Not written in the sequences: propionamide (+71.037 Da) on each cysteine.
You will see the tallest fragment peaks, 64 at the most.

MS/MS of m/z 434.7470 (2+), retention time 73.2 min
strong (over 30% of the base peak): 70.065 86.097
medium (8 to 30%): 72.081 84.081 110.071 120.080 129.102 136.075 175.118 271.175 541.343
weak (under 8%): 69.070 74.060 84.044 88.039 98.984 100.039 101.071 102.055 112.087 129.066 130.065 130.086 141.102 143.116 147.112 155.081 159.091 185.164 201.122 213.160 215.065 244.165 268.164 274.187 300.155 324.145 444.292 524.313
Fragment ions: y1 +R 175.118; y2 +V 274.187; y4 +GL 444.292; y5 +P 541.343; y5^2 271.175; b1 +[Acetyl]-G 100.039; b2 +D 215.065; y5-NH3 524.313; a3 300.155; int PG 155.081; int LV-CO 185.164; int LV 213.160; int LPG 268.164; P immonium 70.065; V immonium 72.081; L/I immonium 86.097; D immonium 88.039; R-NH3 immonium 112.087
Best match: [Acetyl]-GDLPGLVR
Confidence in the match: very high, 99%
Modifications: acetylation on the N-terminus
Formula: C38H65N11O12
Calculated monoisotopic mass: 867.4814 Da
Matched intensity: 67%
Bonds covered: 6 of 7
Protein: CB1 cannabinoid receptor-interacting protein 1 (CNRIP1, Q96F85)
Residues: 2-9
Species: Homo sapiens
Measured neutral mass: 867.479 Da

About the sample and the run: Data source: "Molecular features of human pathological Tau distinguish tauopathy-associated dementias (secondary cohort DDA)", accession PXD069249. This one is from Homo sapiens. Sample details: material: brain tissue, Brodmann area 39; extract: sarkosyl-insoluble fraction; clinical group: corticobasal degeneration. Digestion of the proteins employed trypsin. The peptide ions were fragmented by HCD; the mass spectrometer was Q Exactive HF.